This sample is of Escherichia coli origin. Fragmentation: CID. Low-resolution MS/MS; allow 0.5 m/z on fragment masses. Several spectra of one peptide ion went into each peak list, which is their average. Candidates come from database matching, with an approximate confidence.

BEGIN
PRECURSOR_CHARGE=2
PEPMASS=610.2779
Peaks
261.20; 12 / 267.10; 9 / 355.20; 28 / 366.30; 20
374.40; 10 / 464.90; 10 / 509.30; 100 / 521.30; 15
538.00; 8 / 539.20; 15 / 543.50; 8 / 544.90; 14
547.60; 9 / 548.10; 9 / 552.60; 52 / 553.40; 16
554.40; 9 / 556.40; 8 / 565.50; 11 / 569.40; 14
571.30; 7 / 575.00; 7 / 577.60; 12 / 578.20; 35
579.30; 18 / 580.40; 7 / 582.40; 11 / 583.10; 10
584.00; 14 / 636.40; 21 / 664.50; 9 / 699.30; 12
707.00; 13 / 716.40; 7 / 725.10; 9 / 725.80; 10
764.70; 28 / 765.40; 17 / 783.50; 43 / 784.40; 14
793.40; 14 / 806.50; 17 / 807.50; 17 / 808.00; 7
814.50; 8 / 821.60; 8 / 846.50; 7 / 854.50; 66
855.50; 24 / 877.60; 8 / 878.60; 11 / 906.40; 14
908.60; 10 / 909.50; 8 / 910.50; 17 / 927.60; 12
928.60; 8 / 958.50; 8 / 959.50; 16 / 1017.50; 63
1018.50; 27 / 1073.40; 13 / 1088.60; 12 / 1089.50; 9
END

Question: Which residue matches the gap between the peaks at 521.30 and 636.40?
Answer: Observed 115.10, residue mass 115.03, matched to aspartate (D).

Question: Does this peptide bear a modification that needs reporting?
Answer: Yes, this peptide has oxidation on M5.

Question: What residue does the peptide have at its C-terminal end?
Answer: K (lysine).

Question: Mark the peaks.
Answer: 261.20 -> y2+ +NK, 374.40 -> y3+ +I, 521.30 -> y4+ +F, 636.40 -> y5+ +D, 783.50 -> y6+ +M(ox), 854.50 -> y7+ +A, 1017.50 -> y8+ +Y, 509.30 -> y8++, 1088.60 -> y9+ +A, 544.90 -> y9++, 366.30 -> b3+ +MAY, 699.30 -> b6+ +AM(ox)D, 846.50 -> b7+ +F, 959.50 -> b8+ +I, 1073.40 -> b9+ +N, 765.40 -> y6-H2O+, 556.40 -> a5+, 784.40 -> y6+ isotope, 855.50 -> y7+ isotope, 1018.50 -> y8+ isotope, 1089.50 -> y9+ isotope

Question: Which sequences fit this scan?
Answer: MAYAM(ox)DFINK
Assignment confidence: 99%
Lower-ranked matches: none found